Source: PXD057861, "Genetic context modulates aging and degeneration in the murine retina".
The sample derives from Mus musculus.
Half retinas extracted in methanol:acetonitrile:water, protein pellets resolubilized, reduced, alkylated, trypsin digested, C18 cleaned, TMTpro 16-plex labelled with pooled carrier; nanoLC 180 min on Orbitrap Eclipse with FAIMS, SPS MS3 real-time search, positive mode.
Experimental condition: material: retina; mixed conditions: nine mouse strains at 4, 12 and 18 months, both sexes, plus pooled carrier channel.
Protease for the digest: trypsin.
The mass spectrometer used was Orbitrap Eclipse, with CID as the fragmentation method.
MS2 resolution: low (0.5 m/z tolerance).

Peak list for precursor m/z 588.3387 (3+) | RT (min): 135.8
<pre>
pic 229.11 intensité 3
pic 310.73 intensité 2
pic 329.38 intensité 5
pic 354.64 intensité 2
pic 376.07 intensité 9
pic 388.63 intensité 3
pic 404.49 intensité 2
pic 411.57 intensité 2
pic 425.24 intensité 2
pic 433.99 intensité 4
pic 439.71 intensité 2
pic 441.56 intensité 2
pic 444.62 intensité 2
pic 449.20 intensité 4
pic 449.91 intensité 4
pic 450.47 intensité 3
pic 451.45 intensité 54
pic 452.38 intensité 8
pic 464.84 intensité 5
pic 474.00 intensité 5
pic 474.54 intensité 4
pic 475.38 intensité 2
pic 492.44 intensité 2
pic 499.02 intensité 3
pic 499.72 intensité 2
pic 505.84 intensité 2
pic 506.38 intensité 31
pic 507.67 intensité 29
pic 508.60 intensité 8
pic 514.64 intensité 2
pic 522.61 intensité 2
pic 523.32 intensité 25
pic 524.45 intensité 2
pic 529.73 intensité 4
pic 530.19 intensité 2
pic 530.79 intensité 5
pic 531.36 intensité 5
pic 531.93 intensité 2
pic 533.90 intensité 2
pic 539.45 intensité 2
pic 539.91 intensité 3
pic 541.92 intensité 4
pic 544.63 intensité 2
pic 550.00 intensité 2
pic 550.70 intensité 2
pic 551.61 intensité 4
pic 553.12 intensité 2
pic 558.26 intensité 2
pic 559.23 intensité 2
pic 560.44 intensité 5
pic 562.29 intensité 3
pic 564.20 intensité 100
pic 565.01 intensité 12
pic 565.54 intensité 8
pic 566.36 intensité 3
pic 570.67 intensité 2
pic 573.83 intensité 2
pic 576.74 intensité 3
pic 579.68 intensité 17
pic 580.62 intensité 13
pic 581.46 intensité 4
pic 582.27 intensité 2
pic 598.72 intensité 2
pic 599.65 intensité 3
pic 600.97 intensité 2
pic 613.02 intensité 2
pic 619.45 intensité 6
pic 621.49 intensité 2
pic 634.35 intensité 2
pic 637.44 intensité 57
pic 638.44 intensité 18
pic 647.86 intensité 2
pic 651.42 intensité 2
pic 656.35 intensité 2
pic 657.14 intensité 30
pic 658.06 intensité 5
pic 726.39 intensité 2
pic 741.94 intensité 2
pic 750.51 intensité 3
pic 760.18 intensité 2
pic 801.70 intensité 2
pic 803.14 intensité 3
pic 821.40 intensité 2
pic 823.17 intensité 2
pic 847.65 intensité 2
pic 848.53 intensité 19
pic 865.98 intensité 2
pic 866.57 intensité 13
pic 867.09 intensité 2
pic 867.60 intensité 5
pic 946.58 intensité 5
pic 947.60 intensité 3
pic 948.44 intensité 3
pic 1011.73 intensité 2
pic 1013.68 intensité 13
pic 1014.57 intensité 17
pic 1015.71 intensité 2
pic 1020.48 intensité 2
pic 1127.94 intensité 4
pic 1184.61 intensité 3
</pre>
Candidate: [TMTpro]-IFWDFLGEK[TMTpro] (0.98)
Chemical formula: C74[13C]14H129N13[15N]4O20
Precursor error: -0.5 ppm
Share of listed intensity explained: 58%
Cleavages seen: 6 of 8
Protein match: Testis-expressed protein 2 (Tex2, Q6ZPJ0)
Species: Mus musculus
Observed mass: 1761.994 Da
Residues the ladder does not order: I1-F2, G7-E8
Interpreted peaks: 376.07 y4^2+, 433.99 b4^2+, 451.45 y1, 452.38 y1 M+1, 506.38 y6^2+, 507.67 b5^2+, 564.20 b6^2+, 565.54 b2, 566.36 b2 M+1, 619.45 y3-H2O, 637.44 y3, 638.44 y3 M+1, 657.14 b8^2+, 750.51 y4, 848.53 b4-H2O, 866.57 b4, 1013.68 b5